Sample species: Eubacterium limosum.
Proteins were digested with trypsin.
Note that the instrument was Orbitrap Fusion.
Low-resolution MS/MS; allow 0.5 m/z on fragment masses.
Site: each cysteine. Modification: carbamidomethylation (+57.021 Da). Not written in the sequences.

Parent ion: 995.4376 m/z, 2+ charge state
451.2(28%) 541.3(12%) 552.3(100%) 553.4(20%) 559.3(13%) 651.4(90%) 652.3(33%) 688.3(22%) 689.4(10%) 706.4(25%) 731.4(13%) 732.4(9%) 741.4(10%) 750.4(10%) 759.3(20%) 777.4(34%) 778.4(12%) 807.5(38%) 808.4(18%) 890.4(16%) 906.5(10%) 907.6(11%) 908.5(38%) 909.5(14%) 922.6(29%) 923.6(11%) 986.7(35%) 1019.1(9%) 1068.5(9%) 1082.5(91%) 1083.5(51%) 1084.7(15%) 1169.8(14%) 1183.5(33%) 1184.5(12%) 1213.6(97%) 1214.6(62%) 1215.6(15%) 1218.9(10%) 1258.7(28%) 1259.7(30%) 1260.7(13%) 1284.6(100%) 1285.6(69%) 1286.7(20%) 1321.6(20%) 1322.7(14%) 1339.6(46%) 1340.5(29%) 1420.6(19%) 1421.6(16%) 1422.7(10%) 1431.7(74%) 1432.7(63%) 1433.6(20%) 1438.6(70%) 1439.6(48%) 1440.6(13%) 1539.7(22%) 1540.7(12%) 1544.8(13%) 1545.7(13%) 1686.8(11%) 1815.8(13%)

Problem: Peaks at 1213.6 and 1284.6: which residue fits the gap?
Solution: Difference 71.0, in line with alanine (A) (residue mass 71.0).

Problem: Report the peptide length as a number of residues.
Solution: Residues: 18.

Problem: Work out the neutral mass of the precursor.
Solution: The value is 1988.861 Da, the product of (m/z − 1.00728) and 2.

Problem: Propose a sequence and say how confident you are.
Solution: GGDDTLFAMCDGVVTFER (very high)

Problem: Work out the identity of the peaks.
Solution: y3 = 451.2; b6-H2O = 541.3; y4 = 552.3; y4 M+1 = 553.4; b6 = 559.3; y5 = 651.4; y5 M+1 = 652.3; b7-H2O = 688.3; b7-H2O M+1 = 689.4; b7 = 706.4; y6 = 750.4; b8-H2O = 759.3; b8 = 777.4; b8 M+1 = 778.4; y7 = 807.5; y7 M+1 = 808.4; b9-H2O = 890.4; b9 = 908.5; b9 M+1 = 909.5; y8 = 922.6; y8 M+1 = 923.6; precursor-H2O++ = 986.7; b10 = 1068.5; y9 = 1082.5; y9 M+1 = 1083.5; b11 = 1183.5; b11 M+1 = 1184.5; y10 = 1213.6; y10 M+1 = 1214.6; y11 = 1284.6; y11 M+1 = 1285.6; b13-H2O = 1321.6; b13-H2O M+1 = 1322.7; b13 = 1339.6; b13 M+1 = 1340.5; b14-H2O = 1420.6; b14-H2O M+1 = 1421.6; y12 = 1431.7; y12 M+1 = 1432.7; b14 = 1438.6; b14 M+1 = 1439.6; b15 = 1539.7; b15 M+1 = 1540.7; y13 = 1544.8; y13 M+1 = 1545.7; b16 = 1686.8; b17 = 1815.8

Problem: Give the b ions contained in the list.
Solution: b6, b7, b8, b9, b10, b11, b13, b14, b15, b16 and b17.

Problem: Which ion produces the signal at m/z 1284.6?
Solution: m/z 1284.6: y11, the last 11 residues (AMCDGVVTFER), charge 1+.